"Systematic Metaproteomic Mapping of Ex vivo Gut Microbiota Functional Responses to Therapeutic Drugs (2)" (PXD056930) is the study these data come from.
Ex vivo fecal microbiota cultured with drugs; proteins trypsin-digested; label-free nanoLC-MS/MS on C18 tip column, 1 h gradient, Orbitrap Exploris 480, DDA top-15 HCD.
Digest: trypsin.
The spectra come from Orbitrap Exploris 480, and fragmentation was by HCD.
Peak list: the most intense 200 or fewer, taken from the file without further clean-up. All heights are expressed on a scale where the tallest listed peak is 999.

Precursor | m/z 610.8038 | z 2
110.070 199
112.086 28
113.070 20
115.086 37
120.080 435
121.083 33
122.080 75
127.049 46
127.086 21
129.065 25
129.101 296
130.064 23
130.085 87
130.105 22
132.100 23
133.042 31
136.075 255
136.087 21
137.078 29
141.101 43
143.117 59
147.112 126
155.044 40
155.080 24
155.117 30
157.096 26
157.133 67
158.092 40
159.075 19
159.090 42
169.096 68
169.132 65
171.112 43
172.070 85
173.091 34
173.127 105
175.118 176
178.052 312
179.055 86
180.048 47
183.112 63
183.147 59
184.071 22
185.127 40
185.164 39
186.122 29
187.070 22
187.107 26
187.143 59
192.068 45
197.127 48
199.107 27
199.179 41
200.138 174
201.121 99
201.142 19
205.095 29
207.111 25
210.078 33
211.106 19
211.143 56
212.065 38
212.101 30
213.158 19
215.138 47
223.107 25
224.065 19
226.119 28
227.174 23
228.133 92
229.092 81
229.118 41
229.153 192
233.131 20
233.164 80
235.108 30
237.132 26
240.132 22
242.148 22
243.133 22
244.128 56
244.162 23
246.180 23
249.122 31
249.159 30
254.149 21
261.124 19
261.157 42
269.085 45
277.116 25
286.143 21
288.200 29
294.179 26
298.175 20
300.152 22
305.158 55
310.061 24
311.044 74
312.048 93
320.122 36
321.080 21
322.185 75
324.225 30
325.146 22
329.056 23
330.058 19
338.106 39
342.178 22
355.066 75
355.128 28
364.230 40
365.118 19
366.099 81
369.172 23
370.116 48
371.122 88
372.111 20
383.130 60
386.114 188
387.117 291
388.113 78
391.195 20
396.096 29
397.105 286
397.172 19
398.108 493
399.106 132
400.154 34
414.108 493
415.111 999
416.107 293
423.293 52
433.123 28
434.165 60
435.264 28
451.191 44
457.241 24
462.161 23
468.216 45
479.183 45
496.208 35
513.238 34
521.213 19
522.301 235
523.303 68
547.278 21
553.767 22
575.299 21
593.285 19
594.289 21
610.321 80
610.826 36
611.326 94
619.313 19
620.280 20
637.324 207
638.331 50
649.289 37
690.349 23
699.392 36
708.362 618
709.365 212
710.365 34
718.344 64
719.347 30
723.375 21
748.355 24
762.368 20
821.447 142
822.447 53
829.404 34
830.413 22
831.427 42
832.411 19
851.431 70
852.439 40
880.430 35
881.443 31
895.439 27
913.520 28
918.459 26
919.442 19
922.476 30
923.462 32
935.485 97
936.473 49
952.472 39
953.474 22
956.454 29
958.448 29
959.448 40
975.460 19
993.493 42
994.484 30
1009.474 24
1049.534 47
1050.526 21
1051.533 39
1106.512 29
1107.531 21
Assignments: 175.118 y1 +R, 322.185 y2 +F, 435.264 y3 +I, 522.301 y4 +S, 637.324 y5 +D, 708.362 y6 +A, 821.447 y7 +I, 935.485 y8 +N, 1049.534 y9 +N, 172.070 b2 +GN, 400.154 b4 +NN, 513.238 b5 +I, 158.092 y1-NH3, 305.158 y2-NH3, 619.313 y5-H2O, 690.349 y6-H2O, 918.459 y8-NH3, 155.044 b2-NH3, 269.085 b3-NH3, 383.130 b4-NH3, 496.208 b5-NH3, 300.152 internal IAD, 342.178 internal NNI, 112.086 immonium R-NH3, 120.080 immonium F, 121.083 immonium F isotope, 523.303 y4 isotope, 638.331 y5 isotope, 709.365 y6 isotope, 710.365 y6 2nd isotope, 822.447 y7 isotope
Leading candidate: GNNNIADSIFR
Certainty: 0.99
PTMs: none | Chemical formula: C51H81N17O18 | Calculated monoisotopic mass: 1219.5945 Da | Mass error: -1.2 ppm | Explained intensity: 23% | Cleavages seen: 9 of 10 | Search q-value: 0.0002 | Order not fixed by the main ion series: G1-N2